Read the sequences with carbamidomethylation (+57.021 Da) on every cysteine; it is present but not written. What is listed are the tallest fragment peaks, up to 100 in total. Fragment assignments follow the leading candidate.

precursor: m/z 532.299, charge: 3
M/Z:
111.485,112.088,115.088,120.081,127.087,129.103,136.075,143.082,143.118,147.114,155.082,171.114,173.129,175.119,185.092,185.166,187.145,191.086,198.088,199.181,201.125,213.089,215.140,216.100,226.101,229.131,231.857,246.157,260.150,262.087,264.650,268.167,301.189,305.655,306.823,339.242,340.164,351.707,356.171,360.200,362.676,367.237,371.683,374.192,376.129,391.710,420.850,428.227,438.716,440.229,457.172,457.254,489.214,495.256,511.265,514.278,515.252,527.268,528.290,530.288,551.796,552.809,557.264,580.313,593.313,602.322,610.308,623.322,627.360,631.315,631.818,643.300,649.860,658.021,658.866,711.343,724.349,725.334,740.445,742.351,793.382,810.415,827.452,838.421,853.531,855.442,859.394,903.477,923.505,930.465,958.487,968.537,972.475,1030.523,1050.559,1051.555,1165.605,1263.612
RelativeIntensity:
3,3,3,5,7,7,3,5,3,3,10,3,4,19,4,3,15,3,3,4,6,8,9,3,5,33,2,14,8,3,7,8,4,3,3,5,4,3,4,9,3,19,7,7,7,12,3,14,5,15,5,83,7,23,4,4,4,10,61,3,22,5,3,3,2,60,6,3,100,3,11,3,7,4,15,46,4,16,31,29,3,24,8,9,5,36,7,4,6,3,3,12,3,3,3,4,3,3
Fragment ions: 175.119 [y(1) +R] | 360.200 [y(3) +GQ] | 457.254 [y(4) +P] | 229.131 [y(4)²⁺] | 528.290 [y(5) +A] | 264.650 [y(5)²⁺] | 627.360 [y(6) +V] | 740.445 [y(7) +L] | 853.531 [y(8) +L] | 155.082 [b(2) +PG] | 268.167 [b(3) +I] | 367.237 [b(4) +V] | 527.268 [b(5) +C] | 742.351 [b(7) +TN] | 855.442 [b(8) +L] | 968.537 [b(9) +L] | 440.229 [y(4)-NH3] | 511.265 [y(5)-NH3] | 610.308 [b(6)-H2O] | 724.349 [b(7)-H2O] | 725.334 [b(7)-NH3] | 838.421 [b(8)-NH3] | 1050.559 [b(10)-NH3] | 127.087 [a(2)] | 339.242 [a(4)] | 827.452 [a(8)] | 143.118 [internal GI-CO] | 171.114 [internal GI] | 198.088 [internal TN-H2O] | 216.100 [internal TN] | 262.087 [internal CT] | 376.129 [internal CTN] | 489.214 [internal CTNL] | 112.088 [imm R-NH3] | 1051.555 [b(10)-NH3 M+1]
First choice: PGIVCTNLLVAPGQR (99%)
Modified residues: only the fixed ones
Calculated mass: 1593.8661 Da
Share of listed intensity explained: 55%
Bond coverage: 11 of 14
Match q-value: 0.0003
Precursor neutral mass: 1593.875 Da

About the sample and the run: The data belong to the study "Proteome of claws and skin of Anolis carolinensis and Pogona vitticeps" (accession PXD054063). The study's record names Anolis carolinensis and Pogona vitticeps. Sample conditions: material: back skin. The peptides come from proteins digested with trypsin. The mass spectrometer used was Orbitrap Exploris 480, with HCD as the fragmentation method.